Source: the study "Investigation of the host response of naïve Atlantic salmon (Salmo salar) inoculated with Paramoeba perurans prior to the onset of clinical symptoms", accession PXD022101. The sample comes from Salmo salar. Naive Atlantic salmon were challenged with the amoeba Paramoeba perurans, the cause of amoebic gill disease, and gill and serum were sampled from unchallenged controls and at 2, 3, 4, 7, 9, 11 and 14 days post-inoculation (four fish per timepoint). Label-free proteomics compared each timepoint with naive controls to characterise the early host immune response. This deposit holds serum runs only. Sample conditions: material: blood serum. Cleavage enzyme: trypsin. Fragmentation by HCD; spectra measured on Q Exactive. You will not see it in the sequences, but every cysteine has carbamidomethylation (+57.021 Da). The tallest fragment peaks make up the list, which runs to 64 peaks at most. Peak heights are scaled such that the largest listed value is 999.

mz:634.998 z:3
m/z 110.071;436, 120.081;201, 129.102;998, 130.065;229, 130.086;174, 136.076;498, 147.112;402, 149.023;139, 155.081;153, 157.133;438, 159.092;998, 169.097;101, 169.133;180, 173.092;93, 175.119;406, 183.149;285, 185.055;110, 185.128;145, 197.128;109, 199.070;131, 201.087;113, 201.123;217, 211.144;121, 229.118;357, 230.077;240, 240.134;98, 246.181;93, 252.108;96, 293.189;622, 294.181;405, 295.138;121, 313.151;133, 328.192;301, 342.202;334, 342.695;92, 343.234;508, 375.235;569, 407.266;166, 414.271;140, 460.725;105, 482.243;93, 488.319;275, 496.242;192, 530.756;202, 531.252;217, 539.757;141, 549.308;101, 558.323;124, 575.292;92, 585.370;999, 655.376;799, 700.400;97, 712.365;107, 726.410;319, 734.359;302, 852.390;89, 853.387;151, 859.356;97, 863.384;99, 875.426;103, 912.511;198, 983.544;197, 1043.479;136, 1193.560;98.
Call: KAYFSHWASVAPGSAPVK, 0.99
Molecular formula: C90H131N23O23
Bonds covered: 11 of 17
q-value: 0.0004
Precursor neutral mass: 1901.972 Da
Cleavage: one end was not made by the enzyme
Order taken from the database: K1-H6, G13-S14
Interpreted peaks:
y1 147.11
y2 246.18
y3 343.23
y4 414.27
y6 558.32
y7 655.38
y7++ 328.19
y8 726.41
y10 912.51
y11 983.54
b6 734.36
b7++ 460.73
b8++ 496.24
b9++ 539.76
y1-H2O 129.10
y1-NH3 130.09
b9-H2O++ 530.76
b9-NH3++ 531.25
internal PG 155.08
internal AP 169.10
internal PV-CO 169.13
internal PV 197.13
internal APGS 313.15
Imm-H 110.07
Imm-F 120.08
Imm-Y 136.08
Imm-W 159.09